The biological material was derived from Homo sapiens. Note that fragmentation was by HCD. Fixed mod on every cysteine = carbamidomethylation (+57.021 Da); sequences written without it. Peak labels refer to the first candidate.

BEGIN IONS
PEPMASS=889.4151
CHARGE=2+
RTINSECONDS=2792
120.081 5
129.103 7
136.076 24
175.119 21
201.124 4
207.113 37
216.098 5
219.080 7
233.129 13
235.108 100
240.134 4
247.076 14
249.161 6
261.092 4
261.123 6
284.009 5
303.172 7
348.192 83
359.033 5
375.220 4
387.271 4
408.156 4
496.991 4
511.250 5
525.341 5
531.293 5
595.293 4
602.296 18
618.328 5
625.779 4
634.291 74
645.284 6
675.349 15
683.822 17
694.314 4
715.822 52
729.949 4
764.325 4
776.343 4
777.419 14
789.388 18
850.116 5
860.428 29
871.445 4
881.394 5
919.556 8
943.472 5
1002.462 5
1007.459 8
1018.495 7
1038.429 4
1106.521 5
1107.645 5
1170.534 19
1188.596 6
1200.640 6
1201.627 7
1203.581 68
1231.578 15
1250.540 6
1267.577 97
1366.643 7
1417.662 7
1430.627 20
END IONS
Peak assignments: 175.119 y1 +R, 531.293 y4 +LQD, 618.328 y5 +S, 675.349 y6 +G, 789.388 y7 +N, 860.428 y8 +A, 1007.459 y9 +M(ox), 1170.534 y10 +Y, 1267.577 y11 +P, 634.291 y11^2+, 1430.627 y12 +Y, 715.822 y12^2+, 235.108 b2 +SF, 348.192 b3 +I, 511.250 b4 +Y, 1106.521 y10-64, 1203.581 y11-64, 1250.540 y11-17, 602.296 y11-64^2+, 625.779 y11-17^2+, 1366.643 y12-64, 683.822 y12-64^2+, 207.113 a2, 201.124 internal SL, 219.080 internal M(ox)A, 233.129 internal YP-28, 261.123 internal YP, 120.081 immonium F, 136.076 immonium Y
Putative IDs:
* SFIYPYM(ox)ANGSLQDR, probability 0.99
Mods: oxidation on M7; Chemical formula: C79H116N20O25S; Error: +0.9 ppm; Bonds covered: 11 of 14; Source protein: Interleukin-1 receptor-associated kinase-like 2 (IRAK2, O43187); Protein's organism: Homo sapiens; Measured neutral mass: 1776.816 Da